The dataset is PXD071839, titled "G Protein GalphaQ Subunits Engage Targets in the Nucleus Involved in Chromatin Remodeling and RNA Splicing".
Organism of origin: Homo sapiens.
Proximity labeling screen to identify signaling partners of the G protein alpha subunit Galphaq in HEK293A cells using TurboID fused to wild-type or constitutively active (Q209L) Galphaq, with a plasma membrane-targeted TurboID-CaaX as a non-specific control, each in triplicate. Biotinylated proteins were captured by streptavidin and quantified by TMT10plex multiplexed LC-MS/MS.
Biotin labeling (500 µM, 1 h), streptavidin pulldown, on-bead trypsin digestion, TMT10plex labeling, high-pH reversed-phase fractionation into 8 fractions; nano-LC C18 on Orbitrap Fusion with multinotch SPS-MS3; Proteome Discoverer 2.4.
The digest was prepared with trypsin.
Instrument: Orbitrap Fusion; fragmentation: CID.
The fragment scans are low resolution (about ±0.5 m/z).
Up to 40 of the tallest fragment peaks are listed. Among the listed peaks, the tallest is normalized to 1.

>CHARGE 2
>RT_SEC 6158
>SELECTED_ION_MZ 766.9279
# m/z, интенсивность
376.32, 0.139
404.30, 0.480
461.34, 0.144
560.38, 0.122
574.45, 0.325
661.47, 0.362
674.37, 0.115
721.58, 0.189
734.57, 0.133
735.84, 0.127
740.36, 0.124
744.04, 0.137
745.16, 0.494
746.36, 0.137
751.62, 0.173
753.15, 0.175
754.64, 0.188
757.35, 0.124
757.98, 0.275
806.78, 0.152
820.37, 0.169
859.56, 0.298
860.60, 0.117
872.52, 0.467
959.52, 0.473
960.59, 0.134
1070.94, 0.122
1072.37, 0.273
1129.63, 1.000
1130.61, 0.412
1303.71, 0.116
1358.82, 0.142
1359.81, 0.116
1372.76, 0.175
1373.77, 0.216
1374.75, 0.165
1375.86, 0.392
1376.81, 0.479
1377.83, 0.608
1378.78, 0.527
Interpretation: [TMTpro]-ATPSPNSRLER picked at isotope +1 85%
Mods: a TMTpro tag on the N-terminus
Elemental formula: C58[13C]7H111N19[15N]2O21
Explained intensity: 19%
Protein match: Pericentrin (PCNT, O95613)
Protein positions: 3281-3291
Protein's organism: Homo sapiens
Stretches of unproven order: T2-P3, P5-N6, R8-R11
Matched peaks:
b1: 376.32
b3: 574.45
b4: 661.47
b5-H2O: 740.36
b6: 872.52
b7: 959.52
b7+i: 960.59